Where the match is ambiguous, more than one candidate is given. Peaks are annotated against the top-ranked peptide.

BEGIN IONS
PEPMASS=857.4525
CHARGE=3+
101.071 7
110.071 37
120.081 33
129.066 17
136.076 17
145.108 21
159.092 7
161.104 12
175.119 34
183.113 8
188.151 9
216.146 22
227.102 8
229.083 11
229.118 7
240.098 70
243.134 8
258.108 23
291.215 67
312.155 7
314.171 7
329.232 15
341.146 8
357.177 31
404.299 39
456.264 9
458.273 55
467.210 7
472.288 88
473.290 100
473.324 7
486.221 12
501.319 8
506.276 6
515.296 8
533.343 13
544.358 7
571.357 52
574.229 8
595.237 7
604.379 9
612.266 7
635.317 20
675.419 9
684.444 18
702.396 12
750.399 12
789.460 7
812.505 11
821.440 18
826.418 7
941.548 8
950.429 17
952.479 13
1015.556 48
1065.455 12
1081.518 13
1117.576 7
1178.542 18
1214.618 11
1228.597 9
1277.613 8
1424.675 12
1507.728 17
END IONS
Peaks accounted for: y1 +K(+144.10) 291.215, y2 +I 404.299, y3 +E 533.343, y4 +A 604.379, y5 +A 675.419, y6 +N 789.460, y8 +PE 1015.556, b1 +(+144.10)-A 216.146, b2 +I 329.232, b3 +E 458.273, b4 +L 571.357, b5 +L 684.444, b6 +Q 812.505, b7 +E 941.548, a1 188.151, int AEI 314.171, int PEN 341.146, int PENAAE 612.266, Q immonium 101.071, H immonium 110.071, F immonium 120.081, intact tag 145.108
Rank 1: (+144.10)-AIELLQEFSDQHPENAAEIK(+144.10) (99%)
Mods: an iTRAQ 4-plex tag on the N-terminus and an iTRAQ 4-plex tag on K20 | Molecular formula: C108[13C]6H180N28[15N]2O37 | Share of listed intensity explained: 41% | Species: Mus musculus | Precursor neutral mass: 2569.336 Da | Residues whose order the peaks leave open: F8-H12, P13-E14

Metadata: This one is from Mus musculus. The sample: material: sperm; itraq mix: Cmtm4 knockout and wild type. Cleavage enzyme: trypsin. For these measurements the instrument was Q Exactive.